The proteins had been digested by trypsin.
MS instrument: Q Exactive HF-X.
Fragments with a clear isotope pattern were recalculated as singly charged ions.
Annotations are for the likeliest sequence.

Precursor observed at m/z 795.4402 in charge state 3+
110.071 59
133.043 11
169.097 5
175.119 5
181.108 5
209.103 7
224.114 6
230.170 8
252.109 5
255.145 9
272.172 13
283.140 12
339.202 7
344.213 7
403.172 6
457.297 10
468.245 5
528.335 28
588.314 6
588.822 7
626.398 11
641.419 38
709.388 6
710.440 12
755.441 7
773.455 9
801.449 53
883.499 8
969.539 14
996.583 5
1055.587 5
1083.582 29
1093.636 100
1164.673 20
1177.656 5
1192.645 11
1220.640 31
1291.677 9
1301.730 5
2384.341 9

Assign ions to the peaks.
Imm-H: 110.07
Imm-C(cam): 133.04
int(PA): 169.10
y1: 175.12
int(HA-CO): 181.11
int(HA): 209.10
int(NH-CO): 224.11
intact tag: 230.17
int(NH): 252.11
y2-NH3: 255.15
y2: 272.17
int(PAN): 283.14
int(PLQ): 339.20
b1: 344.21
b2: 457.30
int(PLQE): 468.25
b3: 528.34
y6: 626.40
b4: 641.42
y7: 755.44
a5: 773.46
b5: 801.45
y8: 883.50
b7: 969.54
y9: 996.58
a8: 1055.59
b8: 1083.58
y10: 1093.64
y11: 1164.67
a9: 1192.65
b9: 1220.64
b10: 1291.68
y12: 1301.73

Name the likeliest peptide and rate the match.
[+229.1629]-NLALC[+57.0215]PANHAPLQEAAVIPR (high)